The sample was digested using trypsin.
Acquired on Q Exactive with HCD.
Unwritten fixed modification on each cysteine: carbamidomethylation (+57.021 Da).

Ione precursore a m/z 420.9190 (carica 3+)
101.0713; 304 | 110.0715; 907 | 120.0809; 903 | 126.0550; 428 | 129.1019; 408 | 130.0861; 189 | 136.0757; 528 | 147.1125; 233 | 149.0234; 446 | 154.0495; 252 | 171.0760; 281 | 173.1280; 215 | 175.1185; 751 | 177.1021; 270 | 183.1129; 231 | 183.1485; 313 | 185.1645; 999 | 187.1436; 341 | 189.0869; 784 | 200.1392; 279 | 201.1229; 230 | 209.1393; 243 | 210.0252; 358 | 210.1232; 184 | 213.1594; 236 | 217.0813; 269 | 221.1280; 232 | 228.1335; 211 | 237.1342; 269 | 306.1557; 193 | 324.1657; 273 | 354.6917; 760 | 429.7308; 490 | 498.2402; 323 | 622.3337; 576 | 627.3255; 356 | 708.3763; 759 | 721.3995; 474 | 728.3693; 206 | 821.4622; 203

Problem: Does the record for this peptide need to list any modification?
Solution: No modification to report.

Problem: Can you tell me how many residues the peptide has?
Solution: Number of residues: 11.

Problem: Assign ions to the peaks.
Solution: immonium Q (101.0713), immonium H (110.0715), y1 (175.1185), a2 (185.1645), b2 (213.1594), y6++ (354.6917), y4 (498.2402), y6 (708.3763), y7 (821.4622)

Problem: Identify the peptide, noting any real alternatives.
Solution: VLQVLPIAHDR [99%]

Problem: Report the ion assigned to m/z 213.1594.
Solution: At m/z 213.1594 the ion is b2, which denotes the first 2 residues (VL), charge 1+.

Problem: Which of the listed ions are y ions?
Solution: y1, y4, y6 and y7.

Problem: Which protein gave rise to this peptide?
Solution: HEAT repeat-containing protein 1 (TRIADDRAFT_58870, B3S3W5, Trichoplax adhaerens), residues 155 to 165.